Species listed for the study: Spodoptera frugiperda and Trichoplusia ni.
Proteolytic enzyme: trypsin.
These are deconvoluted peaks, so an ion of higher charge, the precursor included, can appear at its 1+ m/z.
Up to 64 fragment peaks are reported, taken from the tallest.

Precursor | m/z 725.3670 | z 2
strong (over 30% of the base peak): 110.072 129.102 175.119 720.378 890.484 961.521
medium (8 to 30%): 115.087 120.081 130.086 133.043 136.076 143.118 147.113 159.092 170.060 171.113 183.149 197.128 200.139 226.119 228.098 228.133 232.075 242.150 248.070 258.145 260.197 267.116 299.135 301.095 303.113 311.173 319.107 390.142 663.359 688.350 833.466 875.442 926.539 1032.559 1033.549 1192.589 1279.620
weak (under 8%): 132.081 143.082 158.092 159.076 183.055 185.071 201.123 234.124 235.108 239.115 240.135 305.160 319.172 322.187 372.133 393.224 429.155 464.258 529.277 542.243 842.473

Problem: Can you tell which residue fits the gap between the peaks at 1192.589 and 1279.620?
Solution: A residue mass of 87.032, that of serine (S), matches the observed gap of 87.031.

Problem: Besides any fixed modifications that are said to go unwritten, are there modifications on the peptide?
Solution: Yes, the peptide is modified: carbamidomethylation on C4.

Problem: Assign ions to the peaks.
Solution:
- 175.119: y1
- 322.187: y2
- 393.224: y3
- 464.258: y4
- 663.359: y7
- 720.378: y8
- 833.466: y9
- 890.484: y10
- 961.521: y11
- 1032.559: y12
- 1192.589: y13
- 1279.620: y14
- 171.113: b2
- 258.145: b3
- 158.092: y1-NH3
- 305.160: y2-NH3
- 240.135: b3-H2O
- 542.243: b6-H2O
- 143.118: a2
- 115.087: internal AA-CO
- 143.082: internal AA
- 159.076: internal AS
- 228.133: internal GLG
- 232.075: internal C[+57.0215]A
- 242.150: internal AGL
- 248.070: internal SC[+57.0215]
- 301.095: internal ASC[+57.0215]-H2O
- 303.113: internal C[+57.0215]AA
- 319.107: internal ASC[+57.0215]
- 390.142: internal ASC[+57.0215]A
- 120.081: imm(F)
- 133.043: imm(C(cam))

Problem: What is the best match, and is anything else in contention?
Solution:
1. VASC[+57.0215]AAGLGGAAAAFR [0.99]

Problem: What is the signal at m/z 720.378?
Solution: Ion y8 is the peak at m/z 720.378: the last 8 residues (GGAAAAFR), charge 1+.